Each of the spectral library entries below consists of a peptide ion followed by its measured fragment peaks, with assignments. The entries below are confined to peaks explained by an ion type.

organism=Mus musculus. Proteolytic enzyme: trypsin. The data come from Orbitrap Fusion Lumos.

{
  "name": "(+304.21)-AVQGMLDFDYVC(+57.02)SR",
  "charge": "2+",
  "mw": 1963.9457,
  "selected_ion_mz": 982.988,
  "MZ": [136.076, 158.093, 175.120, 305.217, 348.257, 376.253, 405.156, 422.182, 475.323, 684.314, 791.435, 946.416, 947.414],
  "I": [26, 20, 44, 32, 21, 75, 18, 18, 43, 100, 25, 58, 58],
  "annotation": ["Imm-Y", "y1-NH3", "y1", "cleaved tag", "a1", "b1", "y3-NH3", "y3", "b2", "y5", "b5", "y7", "y7 isotope"]
}
Probability: 0.99

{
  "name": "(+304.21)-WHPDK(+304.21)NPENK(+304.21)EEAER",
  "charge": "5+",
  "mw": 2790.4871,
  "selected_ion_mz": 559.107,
  "MZ": [110.072, 159.093, 175.120, 185.093, 213.088, 305.216, 314.681, 375.201, 420.723, 462.935, 469.250, 491.296, 504.242, 533.299, 547.355, 548.342, 590.322, 600.361, 628.356, 633.287, 645.390, 651.365, 654.840, 655.347, 693.894, 703.370, 722.057, 759.437],
  "I": [83, 12, 55, 15, 25, 58, 24, 23, 24, 16, 9, 98, 21, 13, 10, 10, 47, 52, 100, 24, 16, 18, 22, 23, 10, 86, 39, 20],
  "annotation": ["Imm-H", "Imm-W", "y1", "int. PD-CO", "int. PD", "cleaved tag", "b2++", "y3", "b4++", "b6+++", "y9+++", "b1", "y4", "y6++", "int. K(+304.21)N", "int. DK(+304.21)", "y7++", "a2", "b2", "y5", "int. PDK(+304.21)", "y11+++", "y8++", "y8++ isotope", "b6++", "y9++", "y13+++", "int. PDK(+304.21)N"]
}
Probability: 0.99

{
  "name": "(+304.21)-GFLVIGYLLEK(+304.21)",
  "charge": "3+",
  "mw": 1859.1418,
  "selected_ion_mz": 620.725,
  "MZ": [120.081, 136.076, 171.112, 305.216, 334.178, 451.323, 481.308, 509.309, 562.357, 580.365, 594.394, 622.391, 675.432, 693.454, 721.460, 806.539, 834.547, 891.566, 1026.614, 1054.630],
  "I": [38, 96, 3, 12, 4, 41, 5, 26, 7, 40, 10, 89, 3, 47, 100, 8, 15, 63, 6, 9],
  "annotation": ["Imm-F", "Imm-Y", "int. IG", "cleaved tag", "int. IGY", "y1", "a2", "b2", "y2-H2O", "y2", "a3", "b3", "y3-H2O", "y3", "b4", "y4", "b5", "b6", "y6", "b7"]
}
Probability: 0.99

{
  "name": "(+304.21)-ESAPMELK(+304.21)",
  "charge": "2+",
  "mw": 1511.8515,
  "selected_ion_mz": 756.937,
  "MZ": [229.101, 305.216, 358.147, 434.260, 451.321, 521.293, 564.324, 592.326, 689.375, 820.418, 921.544, 949.478],
  "I": [13, 43, 22, 55, 100, 61, 26, 66, 18, 16, 95, 58],
  "annotation": ["int. PM", "cleaved tag", "int. PME", "b1", "y1", "b2", "a3", "b3", "b4", "b5", "y5", "b6"]
}
Probability: 0.99